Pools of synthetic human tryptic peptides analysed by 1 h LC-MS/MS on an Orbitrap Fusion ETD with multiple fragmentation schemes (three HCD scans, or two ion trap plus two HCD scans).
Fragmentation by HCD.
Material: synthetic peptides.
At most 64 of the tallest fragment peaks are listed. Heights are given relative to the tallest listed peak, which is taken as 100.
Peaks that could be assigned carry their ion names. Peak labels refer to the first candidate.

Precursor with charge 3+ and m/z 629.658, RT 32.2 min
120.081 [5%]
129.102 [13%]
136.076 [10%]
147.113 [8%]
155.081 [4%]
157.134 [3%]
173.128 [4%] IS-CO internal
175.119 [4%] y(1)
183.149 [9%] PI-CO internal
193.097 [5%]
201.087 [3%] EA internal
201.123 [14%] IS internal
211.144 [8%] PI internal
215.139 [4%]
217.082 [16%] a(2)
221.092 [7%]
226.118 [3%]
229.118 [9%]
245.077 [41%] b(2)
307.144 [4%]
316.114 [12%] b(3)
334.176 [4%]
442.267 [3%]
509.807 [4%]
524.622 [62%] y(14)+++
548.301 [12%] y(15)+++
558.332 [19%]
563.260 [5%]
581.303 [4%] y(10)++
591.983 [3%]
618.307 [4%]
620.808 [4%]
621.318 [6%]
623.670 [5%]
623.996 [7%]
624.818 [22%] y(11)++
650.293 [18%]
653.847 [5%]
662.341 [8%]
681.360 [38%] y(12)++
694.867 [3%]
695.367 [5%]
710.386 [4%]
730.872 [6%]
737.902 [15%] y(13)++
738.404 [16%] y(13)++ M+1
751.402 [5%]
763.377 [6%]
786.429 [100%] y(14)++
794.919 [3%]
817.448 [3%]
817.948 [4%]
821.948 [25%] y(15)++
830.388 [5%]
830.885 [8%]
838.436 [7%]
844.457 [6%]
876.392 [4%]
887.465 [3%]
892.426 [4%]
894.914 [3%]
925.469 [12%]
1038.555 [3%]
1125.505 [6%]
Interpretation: DEAPIISNSERVVSSQR, 90%
PTMs: none
Stretches of unproven order: D1-E2, N8-Q16